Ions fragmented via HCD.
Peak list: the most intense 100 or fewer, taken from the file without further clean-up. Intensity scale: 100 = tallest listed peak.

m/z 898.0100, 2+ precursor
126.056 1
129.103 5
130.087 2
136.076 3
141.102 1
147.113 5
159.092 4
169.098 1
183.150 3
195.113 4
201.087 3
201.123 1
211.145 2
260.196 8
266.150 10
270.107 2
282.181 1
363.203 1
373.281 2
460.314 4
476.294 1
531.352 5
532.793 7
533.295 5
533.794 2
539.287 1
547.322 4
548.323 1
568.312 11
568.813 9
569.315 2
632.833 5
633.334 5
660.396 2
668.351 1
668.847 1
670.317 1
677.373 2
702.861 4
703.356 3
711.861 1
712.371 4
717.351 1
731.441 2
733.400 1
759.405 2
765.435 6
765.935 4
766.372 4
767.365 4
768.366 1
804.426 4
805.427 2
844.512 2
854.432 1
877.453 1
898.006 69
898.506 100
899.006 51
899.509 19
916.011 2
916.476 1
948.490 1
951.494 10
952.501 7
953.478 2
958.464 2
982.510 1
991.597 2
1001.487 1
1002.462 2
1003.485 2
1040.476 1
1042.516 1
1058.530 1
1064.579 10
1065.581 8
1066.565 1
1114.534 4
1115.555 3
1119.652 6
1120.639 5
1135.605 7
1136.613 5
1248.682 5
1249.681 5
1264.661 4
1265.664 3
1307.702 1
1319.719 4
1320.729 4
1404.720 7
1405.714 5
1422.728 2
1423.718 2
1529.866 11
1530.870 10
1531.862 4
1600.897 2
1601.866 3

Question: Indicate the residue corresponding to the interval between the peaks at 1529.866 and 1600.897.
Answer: Spacing 71.031 -> alanine (A), residue mass 71.037.

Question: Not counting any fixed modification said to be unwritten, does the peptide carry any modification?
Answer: No modifications to list.

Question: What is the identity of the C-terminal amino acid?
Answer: Lysine, symbol K.

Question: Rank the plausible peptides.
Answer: {"PPAPLAEGAFLAEASLLK": 0.90}

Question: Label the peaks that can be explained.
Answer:
129.10 y1-H2O
130.09 y1-NH3
141.10 internal-PA-CO
147.11 y1
169.10 internal-PA
183.15 internal-PL-CO
195.11 b2
201.09 internal-AE
201.12 internal-SL
211.15 internal-PL
260.20 y2
266.15 b3
282.18 internal-APL
363.20 b4
373.28 y3
460.31 y4
476.29 b5
531.35 y5
539.29 internal-PLAEGA
547.32 b6
548.32 b6 iso1
660.40 y6
731.44 y7
733.40 b8
765.44 y15^2
765.94 y15^2 iso1
804.43 b9
805.43 b9 iso1
844.51 y8
898.01 p^2
898.51 p^2 iso1
899.01 p^2 iso2
899.51 p^2 iso3
951.49 b10
952.50 b10 iso1
991.60 y9
1064.58 b11
1065.58 b11 iso1
1119.65 y11
1135.61 b12
1136.61 b12 iso1
1248.68 y12
1249.68 y12 iso1
1264.66 b13
1265.66 b13 iso1
1319.72 y13
1320.73 y13 iso1
1404.72 b15-H2O
1405.71 b15-H2O iso1
1422.73 b15
1529.87 y15
1530.87 y15 iso1
1531.86 y15 iso2
1600.90 y16

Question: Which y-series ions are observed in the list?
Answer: y1, y2, y3, y4, y5, y6, y7, y8, y9, y11, y12, y13, y15 and y16.

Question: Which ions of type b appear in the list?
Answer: b2, b3, b4, b5, b6, b8, b9, b10, b11, b12, b13 and b15.

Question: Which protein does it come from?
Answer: Zinc finger protein 687 (ZNF687, Q8N1G0), residues 355 to 372.